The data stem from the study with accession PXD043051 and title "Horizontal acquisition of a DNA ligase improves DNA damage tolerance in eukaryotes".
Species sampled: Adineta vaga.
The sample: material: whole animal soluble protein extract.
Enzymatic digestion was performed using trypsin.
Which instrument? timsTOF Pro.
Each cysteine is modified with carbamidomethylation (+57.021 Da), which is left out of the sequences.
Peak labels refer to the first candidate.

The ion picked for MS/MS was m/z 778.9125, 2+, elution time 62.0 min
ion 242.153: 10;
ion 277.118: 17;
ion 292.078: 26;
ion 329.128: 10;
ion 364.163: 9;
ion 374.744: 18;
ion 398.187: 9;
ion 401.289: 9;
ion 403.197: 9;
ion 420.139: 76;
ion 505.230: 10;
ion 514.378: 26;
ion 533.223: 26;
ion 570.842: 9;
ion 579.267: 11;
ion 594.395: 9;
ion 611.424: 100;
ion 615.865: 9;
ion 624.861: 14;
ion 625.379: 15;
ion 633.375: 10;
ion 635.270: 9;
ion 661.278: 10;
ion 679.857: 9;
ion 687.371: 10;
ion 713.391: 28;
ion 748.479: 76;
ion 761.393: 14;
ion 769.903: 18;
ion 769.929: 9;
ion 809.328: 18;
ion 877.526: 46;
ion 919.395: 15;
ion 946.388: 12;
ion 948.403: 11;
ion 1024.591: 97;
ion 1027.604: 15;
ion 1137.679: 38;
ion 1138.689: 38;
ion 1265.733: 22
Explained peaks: y(3) +LLR = 401.29; y(4) +L = 514.38; y(5) +P = 611.42; y(6) +H = 748.48; y(6)(2+) = 374.74; y(7) +E = 877.53; y(8) +F = 1024.59; y(9) +I = 1137.68; y(10) +Q = 1265.73; y(10)(2+) = 633.38; y(11)(2+) +C = 713.39; b(2) +MC = 292.08; b(3) +Q = 420.14; b(4) +I = 533.22; b(6) +FE = 809.33; b(7) +H = 946.39; y(5)-17 = 594.40; y(10)-17(2+) = 624.86; a(4) = 505.23; precursor-18(2+) = 769.90; int FE = 277.12; int EHP = 364.16; y(9) M+1 = 1138.69
Best match: MCQIFEHPLLLR
Chance of being right: 99%
Not ruled out: n/a
Matched intensity: 80%
Cleavages seen: 9 of 11
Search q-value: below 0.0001
Precursor neutral mass: 1555.810 Da